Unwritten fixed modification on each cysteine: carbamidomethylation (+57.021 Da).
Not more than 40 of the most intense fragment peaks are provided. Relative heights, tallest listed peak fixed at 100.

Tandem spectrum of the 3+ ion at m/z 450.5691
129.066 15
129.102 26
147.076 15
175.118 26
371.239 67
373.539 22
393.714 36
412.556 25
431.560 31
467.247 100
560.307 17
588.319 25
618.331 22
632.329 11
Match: SSK[+114.0429]FGSRDPVR
Estimated confidence: very high
Close rivals: -
Modifications: a diglycine remnant of ubiquitin on K3
Formula: C56H92N20O19
Intensity explained: 61%
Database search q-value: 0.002
Source protein: Glycogen phosphorylase, muscle form (Pygm, Q9WUB3)
Location: 314-324
Precursor neutral mass: 1348.685 Da
Stretches of unproven order: G5-D8, P9-V10
Peaks accounted for:
129.066 15 ?
129.102 26 ?
147.076 15 a2
175.118 26 y1
371.239 67 y3
373.539 22 ?
393.714 36 y7²⁺
412.556 25 ?
431.560 31 ?
467.247 100 y8²⁺
560.307 17 ?
588.319 25 y9²⁺
618.331 22 ?
632.329 11 ?

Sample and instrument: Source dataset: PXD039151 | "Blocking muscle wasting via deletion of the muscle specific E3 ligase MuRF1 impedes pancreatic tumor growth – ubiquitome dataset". organism=Mus musculus. The digesting enzyme was trypsin. Which instrument and fragmentation? Orbitrap Fusion Lumos and HCD.